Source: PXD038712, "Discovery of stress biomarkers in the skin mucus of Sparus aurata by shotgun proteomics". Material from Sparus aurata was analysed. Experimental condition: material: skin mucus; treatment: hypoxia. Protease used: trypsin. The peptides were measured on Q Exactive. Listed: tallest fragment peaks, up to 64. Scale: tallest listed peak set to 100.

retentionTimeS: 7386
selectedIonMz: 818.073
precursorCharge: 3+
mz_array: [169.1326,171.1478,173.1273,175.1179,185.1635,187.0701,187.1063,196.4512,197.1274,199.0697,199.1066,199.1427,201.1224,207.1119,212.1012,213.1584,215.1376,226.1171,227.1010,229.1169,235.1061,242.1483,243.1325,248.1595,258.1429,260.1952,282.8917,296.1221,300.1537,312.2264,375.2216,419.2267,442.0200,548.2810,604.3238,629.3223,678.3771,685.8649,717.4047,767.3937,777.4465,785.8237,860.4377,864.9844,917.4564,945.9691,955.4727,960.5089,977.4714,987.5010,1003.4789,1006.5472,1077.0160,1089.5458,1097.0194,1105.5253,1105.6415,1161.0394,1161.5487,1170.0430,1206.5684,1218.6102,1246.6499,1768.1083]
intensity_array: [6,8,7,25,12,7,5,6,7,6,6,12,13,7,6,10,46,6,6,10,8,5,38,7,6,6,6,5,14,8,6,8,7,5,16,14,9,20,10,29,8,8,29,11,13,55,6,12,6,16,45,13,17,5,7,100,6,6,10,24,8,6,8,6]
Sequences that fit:
1. IEGFDGNWYLNRPNVQLTC(cam)R | 90%
Formula: C108H162N32O32S
Matched intensity: 61%
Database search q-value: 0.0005
Protein match: Nectin cell adhesion molecule 1 (NECTIN1, A0A671XPF7)
Residues: 248-267
Neutral mass: 2451.197 Da
Fragment matches:
175.12 y1
987.50 y8
629.32 y10²⁺
685.86 y11²⁺
767.39 y12²⁺
860.44 y13²⁺
917.46 y14²⁺
945.97 y15²⁺
1003.48 y16²⁺
1077.02 y17²⁺
1105.53 y18²⁺
1170.04 y19²⁺
243.13 b2
300.15 b3
1097.02 y18-NH3²⁺
1161.04 y19-H2O²⁺
215.14 a2
187.07 internal EG
212.10 internal PN
242.15 internal QL
1161.55 y19-H2O²⁺ isotope